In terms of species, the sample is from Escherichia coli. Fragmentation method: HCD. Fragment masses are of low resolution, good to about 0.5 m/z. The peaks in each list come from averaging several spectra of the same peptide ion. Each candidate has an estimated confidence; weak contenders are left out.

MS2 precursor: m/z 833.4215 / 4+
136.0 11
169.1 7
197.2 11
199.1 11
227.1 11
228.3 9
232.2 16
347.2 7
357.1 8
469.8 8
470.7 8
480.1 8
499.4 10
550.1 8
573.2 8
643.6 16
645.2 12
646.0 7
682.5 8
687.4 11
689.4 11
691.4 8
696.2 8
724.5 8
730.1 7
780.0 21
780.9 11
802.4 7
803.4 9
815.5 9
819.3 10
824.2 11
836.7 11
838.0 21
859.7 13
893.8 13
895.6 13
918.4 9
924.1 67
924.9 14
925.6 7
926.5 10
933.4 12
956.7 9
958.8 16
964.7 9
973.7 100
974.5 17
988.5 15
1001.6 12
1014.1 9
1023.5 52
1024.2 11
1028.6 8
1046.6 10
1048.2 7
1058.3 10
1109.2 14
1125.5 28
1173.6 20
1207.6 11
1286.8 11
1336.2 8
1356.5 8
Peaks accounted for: y2 = 232.2 | y3 = 347.2 | y6 = 689.4 | y7 = 802.4 | y8 = 988.5 | y9 = 1125.5 | y12²⁺ = 730.1 | y14²⁺ = 838.0 | y15²⁺ = 895.6 | y16²⁺ = 924.1 | y17²⁺ = 973.7 | y18³⁺ = 682.5 | y22³⁺ = 815.5 | b2 = 227.1 | b7 = 724.5 | b11 = 1173.6 | b12 = 1286.8 | y18-H2O²⁺ = 1014.1 | b19-H2O²⁺ = 956.7 | immonium Y = 136.0
Candidate peptides:
  LLTSPVLYN[Deamidated]GNLVVGDSEGYLHWINVEDGR (prob. 70%)
  LLTSPVLYNGN[Deamidated]LVVGDSEGYLHWINVEDGR (prob. 30%)
Too few site-determining ions to place the modification firmly.
Protein: Outer membrane protein assembly factor BamB (bamB, P77774); Position in protein: 326-355